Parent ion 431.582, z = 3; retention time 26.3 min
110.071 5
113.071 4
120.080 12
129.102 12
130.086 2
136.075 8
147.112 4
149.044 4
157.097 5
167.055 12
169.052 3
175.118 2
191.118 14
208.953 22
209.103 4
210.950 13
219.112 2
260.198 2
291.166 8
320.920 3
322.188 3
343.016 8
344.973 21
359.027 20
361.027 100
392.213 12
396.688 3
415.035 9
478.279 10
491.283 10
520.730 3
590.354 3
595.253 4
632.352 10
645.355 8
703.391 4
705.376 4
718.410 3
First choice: HAIVGPGAVVTSGK (high)
Formula: C57H97N17O17
Cleavages seen: 10 of 13
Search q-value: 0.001
Precursor neutral mass: 1291.724 Da
Order not fixed by the main ion series: H1-A2, V4-G5, S12-G13
Labelled peaks:
  147.112 y1
  291.166 y3
  392.213 y4
  491.283 y5
  590.354 y6
  718.410 y8
  209.103 b2
  322.188 b3
  478.279 b5
  632.352 b7
  703.391 b8
  129.102 y1-H2O
  130.086 y1-NH3
  110.071 imm. H

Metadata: The sample: organism: Medusavirus; material: purified virus particles; extract: whole virion proteins, tryptic digest; genome: AP018495. Proteins were cut into peptides with trypsin. Instrument for these spectra: Q Exactive Plus.